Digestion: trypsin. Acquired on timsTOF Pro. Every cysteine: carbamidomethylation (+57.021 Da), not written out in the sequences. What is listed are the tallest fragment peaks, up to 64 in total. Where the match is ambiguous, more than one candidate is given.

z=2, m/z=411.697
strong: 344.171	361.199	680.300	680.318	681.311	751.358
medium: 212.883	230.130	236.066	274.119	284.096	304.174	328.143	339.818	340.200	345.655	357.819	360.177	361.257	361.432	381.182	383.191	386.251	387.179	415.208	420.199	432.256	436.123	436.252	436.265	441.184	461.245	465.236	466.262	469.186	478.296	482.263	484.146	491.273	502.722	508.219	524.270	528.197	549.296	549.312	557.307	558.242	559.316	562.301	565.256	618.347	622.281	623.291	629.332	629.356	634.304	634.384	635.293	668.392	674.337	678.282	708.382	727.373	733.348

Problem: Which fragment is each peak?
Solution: y2-NH3 at 344.17 | y2 at 361.20 | y4 at 623.29 | y5 at 680.32 | y6-H2O at 733.35 | y6 at 751.36

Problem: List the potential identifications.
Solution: AAGFDWR [98%]

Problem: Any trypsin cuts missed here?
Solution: No missed cleavages.

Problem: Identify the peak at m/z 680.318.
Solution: It is y5 at m/z 680.318: the last 5 residues (GFDWR), charge 1+.